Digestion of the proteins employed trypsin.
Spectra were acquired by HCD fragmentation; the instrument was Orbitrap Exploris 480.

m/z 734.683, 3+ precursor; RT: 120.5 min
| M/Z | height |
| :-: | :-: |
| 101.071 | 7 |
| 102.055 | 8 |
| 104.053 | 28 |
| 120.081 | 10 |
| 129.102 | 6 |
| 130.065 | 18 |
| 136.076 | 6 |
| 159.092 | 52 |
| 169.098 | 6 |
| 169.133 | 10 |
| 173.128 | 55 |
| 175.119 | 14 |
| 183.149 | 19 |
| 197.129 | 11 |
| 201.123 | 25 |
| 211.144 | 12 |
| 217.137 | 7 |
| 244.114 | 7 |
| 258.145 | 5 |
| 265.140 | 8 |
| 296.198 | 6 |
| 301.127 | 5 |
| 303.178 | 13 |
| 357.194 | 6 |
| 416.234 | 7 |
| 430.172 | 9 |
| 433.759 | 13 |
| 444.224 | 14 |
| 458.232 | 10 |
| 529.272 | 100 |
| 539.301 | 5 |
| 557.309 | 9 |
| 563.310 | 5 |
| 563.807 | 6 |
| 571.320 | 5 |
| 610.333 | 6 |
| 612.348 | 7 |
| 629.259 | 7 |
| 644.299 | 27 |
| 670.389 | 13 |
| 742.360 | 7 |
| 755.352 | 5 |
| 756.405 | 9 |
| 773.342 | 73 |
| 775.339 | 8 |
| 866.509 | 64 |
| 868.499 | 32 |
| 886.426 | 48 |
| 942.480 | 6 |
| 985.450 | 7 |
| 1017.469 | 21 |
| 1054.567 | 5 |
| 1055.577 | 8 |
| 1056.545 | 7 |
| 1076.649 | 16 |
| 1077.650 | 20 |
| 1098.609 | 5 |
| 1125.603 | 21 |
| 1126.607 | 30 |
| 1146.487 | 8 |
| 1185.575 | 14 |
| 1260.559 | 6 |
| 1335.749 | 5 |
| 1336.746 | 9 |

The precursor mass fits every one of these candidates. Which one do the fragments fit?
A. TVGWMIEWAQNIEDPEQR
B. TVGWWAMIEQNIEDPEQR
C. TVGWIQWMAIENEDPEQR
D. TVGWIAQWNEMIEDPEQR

The peptide is TVGWIAQWNEMIEDPEQR (D). The matched b and y ions number 10 for A, 10 for B, 10 for C and 16 for D.

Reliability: 0.99
Matched peaks: y4 at 529.272 | y6 at 773.342 | a2 at 173.128 | imm(W) at 159.092 | y7 at 886.426 | imm(M) at 104.053 | y5 at 644.299 | b2 at 201.123 | y8 at 1017.469 | y1 at 175.119 | b10 at 1185.575 | b4 at 444.224 | y2 at 303.178 | internal WNE at 430.172 | b5 at 557.309 | b7 at 756.405 | imm(E) at 102.055 | y4++ at 265.140 | imm(Q) at 101.071 | y10 at 1260.559 | b8 at 942.480 | b6-H2O at 610.333 | internal GWI at 357.194 | b5-H2O at 539.301 | internal WN at 301.127 | b3 at 258.145
Likely interfering peptide: TGERPTLLWAPIPVVLPGER, charge 3, m/z 734.42; its peaks: y4 at 458.232 | y5 at 571.320 | y6 at 670.389 | y8 at 866.509 | b9 at 1054.567 | y10 at 1076.649 | b10 at 1125.603 | b12 at 1335.749